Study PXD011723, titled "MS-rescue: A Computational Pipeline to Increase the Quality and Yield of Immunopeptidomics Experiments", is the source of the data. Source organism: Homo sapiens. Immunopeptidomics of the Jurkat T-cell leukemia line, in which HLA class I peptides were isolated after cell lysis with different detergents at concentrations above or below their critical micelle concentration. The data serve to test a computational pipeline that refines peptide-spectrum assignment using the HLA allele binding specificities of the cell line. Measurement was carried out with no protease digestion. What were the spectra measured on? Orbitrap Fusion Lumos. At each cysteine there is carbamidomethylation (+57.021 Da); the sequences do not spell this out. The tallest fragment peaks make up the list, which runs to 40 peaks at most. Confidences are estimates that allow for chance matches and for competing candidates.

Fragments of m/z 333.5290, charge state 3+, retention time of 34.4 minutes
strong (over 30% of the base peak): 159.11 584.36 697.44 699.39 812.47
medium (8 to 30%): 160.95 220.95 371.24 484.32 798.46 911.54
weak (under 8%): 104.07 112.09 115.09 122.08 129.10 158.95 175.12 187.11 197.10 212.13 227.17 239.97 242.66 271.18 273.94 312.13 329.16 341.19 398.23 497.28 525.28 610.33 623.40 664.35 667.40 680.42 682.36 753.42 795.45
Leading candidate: SVDGRPVRL 99%
Mods: none; Molecular formula: C42H75N15O13; Theoretical neutral mass: 997.5669 Da; Precursor mass error: -1.7 ppm; Intensity explained: 45%; Source protein: Rho-related GTP-binding protein RhoU (RHOU, Q7L0Q8); Protein's organism: Homo sapiens; Observed mass: 997.565 Da
Peak labels: 112.09 (imm R-NH3); 159.11 (a2); 187.11 (b2); 242.66 (y4^2); 271.18 (y2-NH3); 329.16 (int(DGR)); 484.32 (y4); 623.40 (y5-NH3); 680.42 (y6-NH3); 697.44 (y6); 795.45 (y7-NH3); 812.47 (y7); 911.54 (y8)